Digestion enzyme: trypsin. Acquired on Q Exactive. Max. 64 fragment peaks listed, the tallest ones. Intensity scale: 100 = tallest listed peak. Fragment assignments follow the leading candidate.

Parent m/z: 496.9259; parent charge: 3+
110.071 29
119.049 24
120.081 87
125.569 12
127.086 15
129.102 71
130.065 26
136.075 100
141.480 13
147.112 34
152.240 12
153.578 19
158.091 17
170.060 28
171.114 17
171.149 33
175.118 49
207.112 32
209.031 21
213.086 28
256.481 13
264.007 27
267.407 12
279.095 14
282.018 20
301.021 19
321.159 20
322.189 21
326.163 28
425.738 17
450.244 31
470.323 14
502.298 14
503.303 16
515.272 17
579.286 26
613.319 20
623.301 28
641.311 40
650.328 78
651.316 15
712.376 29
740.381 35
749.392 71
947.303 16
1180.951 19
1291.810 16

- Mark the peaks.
  120.081 immonium F; 650.328 y5; 749.392 y6; 175.118 y1; 641.311 b5; 740.381 b6; 450.244 y3; 326.163 b2-NH3; 623.301 b5-H2O; 579.286 y4; 322.189 y2; 613.319 a5; 321.159 b5++; 158.091 y1-NH3

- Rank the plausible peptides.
  WRPNSVVAEQFR
Reliability: very high, 99%

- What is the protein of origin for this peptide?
  non-specific protein-tyrosine kinase (NITMOv2_3413, A0A0K2GFR4), residues 584 to 595.

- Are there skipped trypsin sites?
  There are none.

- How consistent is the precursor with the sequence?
  The calculated value is m/z 496.9284, and the resulting error is -5.0 ppm.

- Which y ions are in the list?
  y1, y2, y3, y4, y5 and y6.